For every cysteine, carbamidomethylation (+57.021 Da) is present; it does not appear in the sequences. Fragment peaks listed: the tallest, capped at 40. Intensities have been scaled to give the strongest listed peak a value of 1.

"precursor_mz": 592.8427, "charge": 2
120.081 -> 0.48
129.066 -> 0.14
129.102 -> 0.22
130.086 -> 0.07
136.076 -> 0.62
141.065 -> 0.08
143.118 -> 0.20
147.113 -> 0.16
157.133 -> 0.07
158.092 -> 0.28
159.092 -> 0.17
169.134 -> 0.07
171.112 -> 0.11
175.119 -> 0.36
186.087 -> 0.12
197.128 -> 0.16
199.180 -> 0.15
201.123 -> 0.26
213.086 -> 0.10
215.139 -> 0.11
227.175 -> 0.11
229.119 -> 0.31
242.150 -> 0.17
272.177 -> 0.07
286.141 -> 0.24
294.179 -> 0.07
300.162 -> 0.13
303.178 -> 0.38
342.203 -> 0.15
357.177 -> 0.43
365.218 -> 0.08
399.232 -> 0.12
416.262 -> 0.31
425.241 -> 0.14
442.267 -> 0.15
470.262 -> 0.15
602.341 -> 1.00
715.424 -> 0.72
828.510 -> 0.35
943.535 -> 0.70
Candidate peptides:
1) AGIDLLWIGAR: 99%
Calculated monoisotopic mass: 1183.6713 Da; Precursor mass error: -0.4 ppm; Share of listed intensity explained: 72%; Backbone bonds with an ion: 8 of 10; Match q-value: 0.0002; Neutral mass: 1183.671 Da; Order taken from the database: A1-G2, G9-A10
Peak labels: 602.341 (y5+), 715.424 (y6+), 943.535 (y8+), 357.177 (b4+), 303.178 (y3+), 175.119 (y1+), 828.510 (y7+), 229.119 (internal ID), 416.262 (y4+), 158.092 (y1-NH3+), 201.123 (internal ID-CO), 286.141 (internal GID), 143.118 (internal GI-CO), 242.150 (b3+), 159.092 (immonium W), 199.180 (internal LL-CO), 342.203 (internal IDL), 442.267 (a5+), 470.262 (b5+), 129.066 (b2+), 399.232 (y4-NH3+), 227.175 (internal LL), 171.112 (internal GI)

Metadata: The proteins had been digested by trypsin. These are HCD spectra acquired on Q Exactive HF.